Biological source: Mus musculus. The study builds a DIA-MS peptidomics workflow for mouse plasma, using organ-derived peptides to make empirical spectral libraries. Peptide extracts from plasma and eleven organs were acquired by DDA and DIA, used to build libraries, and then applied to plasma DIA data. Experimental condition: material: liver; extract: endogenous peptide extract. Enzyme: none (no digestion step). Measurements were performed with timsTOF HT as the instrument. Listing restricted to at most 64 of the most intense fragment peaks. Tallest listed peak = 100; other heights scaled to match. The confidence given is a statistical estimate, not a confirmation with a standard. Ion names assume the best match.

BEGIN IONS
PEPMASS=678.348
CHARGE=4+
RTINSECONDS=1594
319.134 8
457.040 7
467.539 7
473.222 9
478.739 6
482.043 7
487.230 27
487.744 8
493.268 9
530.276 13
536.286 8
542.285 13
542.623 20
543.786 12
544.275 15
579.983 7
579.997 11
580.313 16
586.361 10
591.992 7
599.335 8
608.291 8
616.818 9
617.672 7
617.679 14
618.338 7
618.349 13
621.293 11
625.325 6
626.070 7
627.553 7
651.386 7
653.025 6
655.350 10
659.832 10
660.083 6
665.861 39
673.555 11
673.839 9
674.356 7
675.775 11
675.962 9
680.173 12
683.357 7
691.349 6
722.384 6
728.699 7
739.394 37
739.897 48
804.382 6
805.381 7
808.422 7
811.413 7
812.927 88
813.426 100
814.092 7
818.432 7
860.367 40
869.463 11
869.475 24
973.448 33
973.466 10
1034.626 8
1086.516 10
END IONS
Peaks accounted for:
ion	m/z
b9++	487.230
y13+++	493.268
y14+++	542.285
y14+++ isotope	542.623
y15+++	579.983
b11-H2O++	608.291
y16+++	617.679
y12++	665.861
parent-H2O++++	673.839
y13++	739.394
y13++ isotope	739.897
y7+	804.382
y14++	812.927
y14++ isotope	813.426
b8+	860.367
y15++	869.463
b9+	973.448
ID: SPSKESDELIFFVNGKKVTERNAD
ID confidence: high
PTMs: none
Molecular formula: C118H188N32O41
Bonds covered: 6 of 23
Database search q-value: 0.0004
Species: Mus musculus